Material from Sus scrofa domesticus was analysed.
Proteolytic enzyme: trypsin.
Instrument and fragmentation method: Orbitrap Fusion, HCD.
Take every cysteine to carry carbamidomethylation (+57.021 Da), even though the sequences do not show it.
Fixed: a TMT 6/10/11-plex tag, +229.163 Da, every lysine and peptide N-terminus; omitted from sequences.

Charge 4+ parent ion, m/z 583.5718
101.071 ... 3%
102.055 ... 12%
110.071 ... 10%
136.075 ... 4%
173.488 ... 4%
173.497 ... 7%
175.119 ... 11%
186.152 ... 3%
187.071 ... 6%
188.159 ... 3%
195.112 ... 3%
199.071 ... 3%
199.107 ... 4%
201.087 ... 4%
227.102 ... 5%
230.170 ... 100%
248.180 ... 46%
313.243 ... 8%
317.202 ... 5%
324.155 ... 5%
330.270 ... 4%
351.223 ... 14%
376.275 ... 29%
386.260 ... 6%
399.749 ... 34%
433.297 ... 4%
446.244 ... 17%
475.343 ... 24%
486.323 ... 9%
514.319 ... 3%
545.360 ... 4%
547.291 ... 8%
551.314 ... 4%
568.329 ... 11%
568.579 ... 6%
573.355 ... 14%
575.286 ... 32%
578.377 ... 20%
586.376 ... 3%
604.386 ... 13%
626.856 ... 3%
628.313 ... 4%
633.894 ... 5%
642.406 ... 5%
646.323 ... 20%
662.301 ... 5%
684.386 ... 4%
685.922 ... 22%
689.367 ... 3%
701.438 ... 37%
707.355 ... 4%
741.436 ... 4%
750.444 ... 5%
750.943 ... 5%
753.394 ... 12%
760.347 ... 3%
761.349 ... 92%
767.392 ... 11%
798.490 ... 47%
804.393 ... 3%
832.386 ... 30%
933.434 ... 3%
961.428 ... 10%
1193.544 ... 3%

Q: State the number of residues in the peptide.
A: The peptide has 15 residues.

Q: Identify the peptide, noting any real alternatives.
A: SEEADAESQKPPEVK (confidence 0.99)

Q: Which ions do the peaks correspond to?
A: 376.275 -> y1+, 475.343 -> y2+, 604.386 -> y3+, 701.438 -> y4+, 351.223 -> y4++, 798.490 -> y5+, 399.749 -> y5++, 578.377 -> y6++, 642.406 -> y7++, 685.922 -> y8++, 750.444 -> y9++, 317.202 -> b1+, 446.244 -> b2+, 575.286 -> b3+, 646.323 -> b4+, 761.349 -> b5+, 832.386 -> b6+, 961.428 -> b7+, 767.392 -> b10++, 586.376 -> y3-H2O+, 633.894 -> y7-NH3++, 741.436 -> y9-H2O++, 628.313 -> b4-H2O+, 547.291 -> a3+, 804.393 -> a6+, 933.434 -> a7+, 187.071 -> internal AD, 195.112 -> internal PP, 199.107 -> internal PE-CO, 201.087 -> internal EA, 227.102 -> internal PE, 324.155 -> internal PPE, 486.323 -> internal QK, 573.355 -> internal SQK, 101.071 -> imm. Q, 102.055 -> imm. E, 230.170 -> whole tag, 750.943 -> y9++ isotope

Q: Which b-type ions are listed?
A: b1, b2, b3, b4, b5, b6, b7 and b10.

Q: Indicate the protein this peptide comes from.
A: NADH dehydrogenase [ubiquinone] flavoprotein 3, mitochondrial (NDUFV3, A0A8D0NTX7), residues 273 to 287 (other genes whose proteins hold it: 19).